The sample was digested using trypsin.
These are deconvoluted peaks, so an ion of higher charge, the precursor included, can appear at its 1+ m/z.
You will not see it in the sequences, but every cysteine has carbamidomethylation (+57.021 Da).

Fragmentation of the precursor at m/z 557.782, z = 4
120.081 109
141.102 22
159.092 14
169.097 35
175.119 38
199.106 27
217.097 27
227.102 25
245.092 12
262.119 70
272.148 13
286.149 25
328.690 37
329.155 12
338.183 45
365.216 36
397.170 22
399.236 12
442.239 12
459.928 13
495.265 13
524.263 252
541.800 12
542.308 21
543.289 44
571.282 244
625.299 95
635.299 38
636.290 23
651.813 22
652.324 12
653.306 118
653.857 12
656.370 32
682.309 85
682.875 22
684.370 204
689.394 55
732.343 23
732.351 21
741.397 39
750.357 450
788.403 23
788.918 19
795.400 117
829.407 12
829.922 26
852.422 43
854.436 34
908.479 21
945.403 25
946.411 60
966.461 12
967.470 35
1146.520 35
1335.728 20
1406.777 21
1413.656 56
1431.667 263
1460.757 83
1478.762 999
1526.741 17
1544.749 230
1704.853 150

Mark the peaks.
immonium W	159.092
y1	175.119
int. PE-CO	199.106
int. PE	227.102
b5^2+	286.149
b3	329.155
y2	338.183
int. PPSD	397.170
b7^2+	399.236
b4	442.239
y3	524.263
b9^2+	541.800
a5	543.289
b5	571.282
y4-H2O	635.299
y10^2+	651.813
y4	653.306
a6	656.370
b6	684.370
y5-H2O	732.343
y5	750.357
b14^2+	788.403
b8-H2O	908.479
y9	1146.520
y11-H2O	1413.656
y11	1431.667
b13-H2O	1460.757
b13	1478.762
y12-H2O	1526.741
y12	1544.749
b15	1704.853

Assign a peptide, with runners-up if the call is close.
GDRLEIIERPPSDPEWYR
Confidence: 99%

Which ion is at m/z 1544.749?
m/z 1544.749 is y12: the last 12 residues (IERPPSDPEWYR), charge 1+.

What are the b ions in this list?
b3, b4, b5, b6, b7, b9, b13, b14 and b15.